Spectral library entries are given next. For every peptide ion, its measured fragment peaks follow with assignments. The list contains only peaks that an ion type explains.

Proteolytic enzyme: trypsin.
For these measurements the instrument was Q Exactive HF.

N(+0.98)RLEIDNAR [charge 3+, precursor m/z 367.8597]
(102.055, 10%) = imm(E)
(112.087, 12%) = imm(R-17)
(158.092, 15%) = y1-17
(175.119, 64%) = y1
(229.130, 12%) = y2-17
(246.156, 21%) = y2
(255.109, 25%) = b2-17
(272.136, 33%) = b2
(343.172, 13%) = y3-17
(357.224, 11%) = a3
(360.200, 46%) = y3
(385.219, 24%) = b3
(457.217, 9%) = y4-18
(458.199, 21%) = y4-17
(475.226, 81%) = y4
(486.267, 25%) = a4
(514.262, 100%) = b4
(588.309, 12%) = y5
(609.336, 11%) = b5-18
(627.347, 10%) = b5
Est. probability: 0.98